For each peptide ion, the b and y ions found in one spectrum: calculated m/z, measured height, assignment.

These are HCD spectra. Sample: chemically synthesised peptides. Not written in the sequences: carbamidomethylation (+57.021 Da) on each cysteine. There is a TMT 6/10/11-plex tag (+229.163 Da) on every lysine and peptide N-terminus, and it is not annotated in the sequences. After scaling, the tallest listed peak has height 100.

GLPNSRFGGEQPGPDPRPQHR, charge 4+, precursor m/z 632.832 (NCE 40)
Mz:175.119, relInt:23, ann:y1;
Mz:269.148, relInt:1, ann:y4 2+;
Mz:287.192, relInt:6, ann:b1;
Mz:312.178, relInt:1, ann:y2;
Mz:347.199, relInt:1, ann:y5 2+;
Mz:395.725, relInt:100, ann:y6 2+;
Mz:400.276, relInt:11, ann:b2;
Mz:427.756, relInt:2, ann:b6 2+;
Mz:537.289, relInt:24, ann:y4;
Mz:558.312, relInt:1, ann:b9 2+;
Mz:611.371, relInt:3, ann:b4;
Mz:622.833, relInt:8, ann:b10 2+;
Mz:686.862, relInt:8, ann:b11 2+;
Mz:698.403, relInt:1, ann:b5;
Mz:735.389, relInt:2, ann:b12 2+;
Mz:763.899, relInt:3, ann:b13 2+;
Mz:790.443, relInt:2, ann:y6;
Mz:812.426, relInt:1, ann:b14 2+;
Mz:869.939, relInt:18, ann:b15 2+;
Mz:1244.658, relInt:3, ann:b10;
Mz:1372.717, relInt:3, ann:b11

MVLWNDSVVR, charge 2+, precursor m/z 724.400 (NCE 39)
Mz:175.119, relInt:41, ann:y1;
Mz:274.187, relInt:5, ann:y2;
Mz:361.211, relInt:45, ann:b1;
Mz:373.256, relInt:3, ann:y3;
Mz:460.279, relInt:100, ann:b2;
Mz:494.764, relInt:3, ann:y8 2+;
Mz:573.363, relInt:36, ann:b3;
Mz:575.315, relInt:3, ann:y5;
Mz:689.358, relInt:5, ann:y6;
Mz:759.443, relInt:10, ann:b4;
Mz:873.485, relInt:4, ann:b5;
Mz:875.437, relInt:9, ann:y7;
Mz:988.512, relInt:24, ann:b6;
Mz:1075.544, relInt:8, ann:b7;
Mz:1087.589, relInt:11, ann:y9;
Mz:1174.613, relInt:3, ann:b8;
Mz:1273.681, relInt:3, ann:b9

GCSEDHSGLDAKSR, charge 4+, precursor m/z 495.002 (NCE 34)
Mz:175.119, relInt:22, ann:y1;
Mz:345.727, relInt:52, ann:y4 2+;
Mz:400.561, relInt:26, ann:y9 3+;
Mz:403.240, relInt:6, ann:y5 2+;
Mz:438.904, relInt:9, ann:y10 3+;
Mz:447.222, relInt:6, ann:b2;
Mz:458.195, relInt:19, ann:b6 2+;
Mz:459.782, relInt:5, ann:y6 2+;
Mz:488.293, relInt:47, ann:y7 2+;
Mz:501.711, relInt:8, ann:b7 2+;
Mz:530.222, relInt:4, ann:b8 2+;
Mz:531.809, relInt:100, ann:y8 2+;
Mz:534.254, relInt:10, ann:b3;
Mz:572.619, relInt:9, ann:b12 3+;
Mz:600.338, relInt:19, ann:y9 2+;
Mz:601.630, relInt:8, ann:b13 3+;
Mz:644.277, relInt:20, ann:b10 2+;
Mz:657.852, relInt:10, ann:y10 2+;
Mz:663.297, relInt:15, ann:b4;
Mz:778.324, relInt:36, ann:b5

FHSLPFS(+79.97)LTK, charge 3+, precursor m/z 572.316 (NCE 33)
Mz:257.652, relInt:8, ann:b2 2+;
Mz:301.168, relInt:31, ann:b3 2+;
Mz:357.710, relInt:23, ann:b4 2+;
Mz:376.276, relInt:29, ann:y1;
Mz:377.239, relInt:6, ann:b1;
Mz:406.237, relInt:11, ann:b5 2+;
Mz:477.323, relInt:65, ann:y2;
Mz:479.771, relInt:5, ann:b6 2+;
Mz:501.267, relInt:56, ann:y6 2+;
Mz:514.298, relInt:35, ann:b2;
Mz:557.809, relInt:2, ann:y7 2+;
Mz:590.407, relInt:18, ann:y3;
Mz:601.330, relInt:56, ann:b3;
Mz:714.414, relInt:100, ann:b4;
Mz:757.406, relInt:10, ann:y4;
Mz:1001.527, relInt:2, ann:y6

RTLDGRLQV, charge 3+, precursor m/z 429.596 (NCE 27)
Mz:118.086, relInt:9, ann:y1;
Mz:193.639, relInt:8, ann:b1 2+;
Mz:244.163, relInt:9, ann:b2 2+;
Mz:246.145, relInt:2, ann:y2;
Mz:300.705, relInt:3, ann:b3 2+;
Mz:358.219, relInt:100, ann:b4 2+;
Mz:464.780, relInt:3, ann:b6 2+;
Mz:521.322, relInt:23, ann:b7 2+;
Mz:572.352, relInt:51, ann:y5;
Mz:687.378, relInt:15, ann:y6;
Mz:800.462, relInt:5, ann:y7;
Mz:901.510, relInt:3, ann:y8

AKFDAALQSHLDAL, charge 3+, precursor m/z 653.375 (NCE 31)
Mz:203.139, relInt:7, ann:y2;
Mz:460.784, relInt:59, ann:b4 2+;
Mz:496.302, relInt:7, ann:b5 2+;
Mz:531.821, relInt:33, ann:b6 2+;
Mz:568.309, relInt:7, ann:y5;
Mz:588.363, relInt:44, ann:b7 2+;
Mz:652.392, relInt:81, ann:b8 2+;
Mz:655.341, relInt:4, ann:y6;
Mz:695.908, relInt:100, ann:b9 2+;
Mz:764.438, relInt:15, ann:b10 2+;
Mz:1038.558, relInt:4, ann:y10

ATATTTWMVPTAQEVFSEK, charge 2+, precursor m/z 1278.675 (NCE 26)
Mz:301.207, relInt:8, ann:b1;
Mz:376.276, relInt:19, ann:y1;
Mz:402.255, relInt:7, ann:b2;
Mz:473.292, relInt:14, ann:b3;
Mz:505.318, relInt:4, ann:y2;
Mz:574.340, relInt:19, ann:b4;
Mz:592.350, relInt:17, ann:y3;
Mz:675.387, relInt:21, ann:b5;
Mz:732.401, relInt:4, ann:y11 2+;
Mz:739.419, relInt:15, ann:y4;
Mz:776.435, relInt:27, ann:b6;
Mz:838.487, relInt:10, ann:y5;
Mz:962.514, relInt:22, ann:b7;
Mz:967.530, relInt:6, ann:y6;
Mz:1093.555, relInt:41, ann:b8;
Mz:1095.588, relInt:8, ann:y7;
Mz:1166.625, relInt:3, ann:y8;
Mz:1192.623, relInt:100, ann:b9;
Mz:1267.673, relInt:3, ann:y9;
Mz:1364.726, relInt:82, ann:y10;
Mz:1463.794, relInt:13, ann:y11;
Mz:1594.835, relInt:7, ann:y12

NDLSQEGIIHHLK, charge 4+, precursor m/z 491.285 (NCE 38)
Mz:313.713, relInt:19, ann:y3 2+;
Mz:344.213, relInt:7, ann:b1;
Mz:376.276, relInt:41, ann:y1;
Mz:382.242, relInt:27, ann:y4 2+;
Mz:438.784, relInt:9, ann:y5 2+;
Mz:459.240, relInt:100, ann:b2;
Mz:489.360, relInt:33, ann:y2;
Mz:495.327, relInt:2, ann:y6 2+;
Mz:523.837, relInt:16, ann:y7 2+;
Mz:572.324, relInt:32, ann:b3;
Mz:588.359, relInt:12, ann:y8 2+;
Mz:626.419, relInt:36, ann:y3;
Mz:652.388, relInt:2, ann:y9 2+;
Mz:659.356, relInt:14, ann:b4;
Mz:695.904, relInt:3, ann:y10 2+;
Mz:763.478, relInt:9, ann:y4;
Mz:787.415, relInt:4, ann:b5;
Mz:876.562, relInt:2, ann:y5